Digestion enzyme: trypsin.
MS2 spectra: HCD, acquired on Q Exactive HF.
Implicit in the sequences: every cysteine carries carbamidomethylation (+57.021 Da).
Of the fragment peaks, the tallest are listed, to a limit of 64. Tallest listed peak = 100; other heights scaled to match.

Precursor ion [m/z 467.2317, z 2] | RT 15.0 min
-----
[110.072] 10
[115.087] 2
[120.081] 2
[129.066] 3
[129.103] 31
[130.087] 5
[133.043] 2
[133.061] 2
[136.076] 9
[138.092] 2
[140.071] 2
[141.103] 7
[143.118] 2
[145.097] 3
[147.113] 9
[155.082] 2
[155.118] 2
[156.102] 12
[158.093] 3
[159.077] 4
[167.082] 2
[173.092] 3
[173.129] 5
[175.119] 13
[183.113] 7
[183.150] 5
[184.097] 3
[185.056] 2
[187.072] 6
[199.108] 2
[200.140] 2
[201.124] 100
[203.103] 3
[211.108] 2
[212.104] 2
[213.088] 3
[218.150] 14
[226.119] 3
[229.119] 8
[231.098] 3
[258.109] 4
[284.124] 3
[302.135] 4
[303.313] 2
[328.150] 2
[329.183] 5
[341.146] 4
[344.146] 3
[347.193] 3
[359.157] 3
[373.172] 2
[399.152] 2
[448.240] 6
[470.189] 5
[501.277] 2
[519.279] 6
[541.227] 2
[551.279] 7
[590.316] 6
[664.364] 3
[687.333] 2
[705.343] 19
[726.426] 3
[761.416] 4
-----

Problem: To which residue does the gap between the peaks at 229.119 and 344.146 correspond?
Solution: The spacing comes out at 115.027. That corresponds to aspartate (D), residue mass 115.027.

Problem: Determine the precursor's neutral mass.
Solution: In daltons, 932.449, from (m/z − 1.00728) × 2.

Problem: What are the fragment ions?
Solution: 129.103: y1-H2O+, 130.087: y1-NH3+, 145.097: AT-CO internal, 147.113: y1+, 155.082: AT-H2O internal, 159.077: DA-CO internal, 173.092: AT internal, 187.072: DA internal, 200.140: y2-H2O+, 201.124: a2+, 203.103: TE-CO internal, 211.108: b2-H2O+, 213.088: TE-H2O internal, 218.150: y2+, 229.119: b2+, 231.098: TE internal, 258.109: DAA internal, 284.124: ATE-H2O internal, 302.135: ATE internal, 329.183: y3-H2O+, 344.146: b3+, 347.193: y3+, 359.157: DAAT internal, 373.172: AATE internal, 448.240: y4+, 519.279: y5+, 590.316: y6+, 687.333: y7-H2O+, 705.343: y7+

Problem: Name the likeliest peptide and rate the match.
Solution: DIDAATEAK
Probability: 99%

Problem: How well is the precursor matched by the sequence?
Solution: m/z calculated: 467.2298. Resulting error: +4.0 ppm.

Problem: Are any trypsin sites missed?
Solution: None.

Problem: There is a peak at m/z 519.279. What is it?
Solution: That's y5+ at m/z 519.279, in other words the last 5 residues (ATEAK), charge 1+.